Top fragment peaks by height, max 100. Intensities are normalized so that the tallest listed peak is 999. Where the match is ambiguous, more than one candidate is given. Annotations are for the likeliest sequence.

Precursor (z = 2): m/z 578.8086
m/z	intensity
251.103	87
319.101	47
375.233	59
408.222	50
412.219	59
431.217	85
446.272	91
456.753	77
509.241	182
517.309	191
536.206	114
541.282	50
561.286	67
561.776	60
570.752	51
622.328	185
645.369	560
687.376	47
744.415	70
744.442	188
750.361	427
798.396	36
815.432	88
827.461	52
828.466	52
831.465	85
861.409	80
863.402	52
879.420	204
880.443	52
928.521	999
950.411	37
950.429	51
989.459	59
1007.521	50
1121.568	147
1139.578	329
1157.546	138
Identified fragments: y3 +VTR = 375.233, y4 +A = 446.272, y5 +A = 517.309, y6 +Q = 645.369, y7 +V = 744.442, y8 +S = 831.465, y9 +P = 928.521, int. PSVQ = 412.219
Possible sequences: {"NNPSVQAAVTR": "almost certain"}
Formula: C47H81N17O17
Calculated monoisotopic mass: 1155.5996 Da
Error: +2.6 ppm
Matched intensity: 42%
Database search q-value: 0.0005
Neutral mass: 1155.603 Da
Residues whose order the peaks leave open: V9-R11

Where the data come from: Proteins were cut into peptides with trypsin. Instrument = timsTOF HT.